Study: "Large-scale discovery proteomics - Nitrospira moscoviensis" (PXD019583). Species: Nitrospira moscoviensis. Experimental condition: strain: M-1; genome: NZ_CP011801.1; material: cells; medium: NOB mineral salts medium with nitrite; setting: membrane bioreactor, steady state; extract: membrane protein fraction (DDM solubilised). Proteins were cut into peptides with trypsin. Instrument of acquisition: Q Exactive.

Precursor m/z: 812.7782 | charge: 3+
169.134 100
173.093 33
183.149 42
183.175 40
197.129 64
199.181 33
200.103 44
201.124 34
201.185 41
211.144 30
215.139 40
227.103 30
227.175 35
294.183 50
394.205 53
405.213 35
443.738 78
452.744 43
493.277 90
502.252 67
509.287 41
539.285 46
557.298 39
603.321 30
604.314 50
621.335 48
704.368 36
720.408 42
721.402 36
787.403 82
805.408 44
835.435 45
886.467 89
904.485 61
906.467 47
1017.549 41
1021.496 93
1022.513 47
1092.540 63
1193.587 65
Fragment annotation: a2+ 169.134, y9+ 1021.496, y4+ 493.277, b9-H2O+ 886.467, b8-H2O+ 787.403, y9-H2O++ 502.252, y11+ 1193.587, b2+ 197.129, y10+ 1092.540, b9+ 904.485, y2+ 294.183, y5-NH3+ 604.314, y5+ 621.335, y8+ 906.467, b6-H2O+ 539.285, y7+ 835.435, b8+ 805.408, QA internal 200.103, y6+ 720.408, b10+ 1017.549, LT internal 215.139, b6+ 557.298, b7+ 704.368, LL internal 227.175, y3-NH3+ 405.213, TV internal 201.124, LL-CO internal 199.181, TA internal 173.093
Ranking:
* PVSSSVFTVLLLTADADVQAQFK | 0.99
Molecular formula: C111H178N26O35
Calculated mass: 2435.2948 Da
Precursor error: +7.4 ppm
Share of listed intensity explained: 75%
Bonds covered: 15 of 22
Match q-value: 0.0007
From protein: DNA binding HTH domain-containing protein (NITMOv2_0331, A0A0K2G7C4)
Protein's organism: Nitrospira moscoviensis
Measured neutral mass: 2435.313 Da